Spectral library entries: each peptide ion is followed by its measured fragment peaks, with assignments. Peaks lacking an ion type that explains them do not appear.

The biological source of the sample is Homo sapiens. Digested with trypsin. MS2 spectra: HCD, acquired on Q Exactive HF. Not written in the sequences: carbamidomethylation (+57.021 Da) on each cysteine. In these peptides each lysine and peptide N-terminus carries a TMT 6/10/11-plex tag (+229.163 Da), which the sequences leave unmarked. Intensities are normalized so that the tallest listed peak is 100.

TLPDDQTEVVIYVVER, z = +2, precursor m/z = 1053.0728
136.076	11	imm(Y)
158.092	6	y1-NH3
175.119	37	y1
229.118	6	int. EV
230.170	71	whole tag
303.223	37	a1
328.114	11	int. PDD
331.217	100	b1
403.230	6	y3
416.307	21	a2
426.291	12	b2-H2O
441.198	8	int. LPDD
444.302	48	b2
456.172	11	int. PDDQ
656.382	20	b4
665.363	8	y5
686.262	6	int. PDDQTE
771.408	23	b5
778.446	7	y6
877.515	8	y7
899.465	9	b6
976.582	11	y8
1112.525	10	b8-NH3
1129.557	20	b8
1206.672	9	y10
1228.625	12	b9
1317.710	10	y11-NH3
1327.696	12	b10
1334.732	27	y11
1449.757	22	y12
1661.840	31	y14
Confidence: very strong